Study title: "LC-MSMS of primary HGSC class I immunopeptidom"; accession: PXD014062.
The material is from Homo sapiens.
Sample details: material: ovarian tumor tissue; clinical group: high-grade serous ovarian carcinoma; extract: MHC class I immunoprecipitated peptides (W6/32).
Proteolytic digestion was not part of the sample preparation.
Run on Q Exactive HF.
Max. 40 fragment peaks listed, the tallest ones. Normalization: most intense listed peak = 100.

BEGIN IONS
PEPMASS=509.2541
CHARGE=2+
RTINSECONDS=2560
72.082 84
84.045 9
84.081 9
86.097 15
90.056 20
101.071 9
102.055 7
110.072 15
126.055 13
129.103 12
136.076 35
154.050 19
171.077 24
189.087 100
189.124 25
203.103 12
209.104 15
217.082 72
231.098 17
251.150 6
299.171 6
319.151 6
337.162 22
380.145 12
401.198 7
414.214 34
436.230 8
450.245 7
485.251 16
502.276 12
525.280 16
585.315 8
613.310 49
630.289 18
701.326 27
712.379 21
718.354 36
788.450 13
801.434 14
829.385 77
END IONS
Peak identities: 90.056 (y1), 189.124 (y2), 525.280 (y5), 217.082 (b2), 380.145 (b3), 630.289 (b5), 701.326 (b6), 829.385 (b7), 299.171 (y3-H2O), 189.087 (a2), 209.104 (internal HA), 251.150 (internal IH), 337.162 (internal HAQ), 414.214 (internal YIH), 436.230 (internal HAQV), 450.245 (internal IHAQ), 485.251 (internal YIHA), 72.082 (V immonium), 84.045 (E-H2O immonium), 86.097 (L/I immonium), 101.071 (Q immonium), 102.055 (E immonium), 110.072 (H immonium), 136.076 (Y immonium)
First choice: SEYIHAQVA
Probability correct: 99%
PTMs: none | Elemental formula: C45H68N12O15 | Theoretical neutral mass: 1016.4927 Da | Precursor error: +0.9 ppm | Share of listed intensity explained: 71% | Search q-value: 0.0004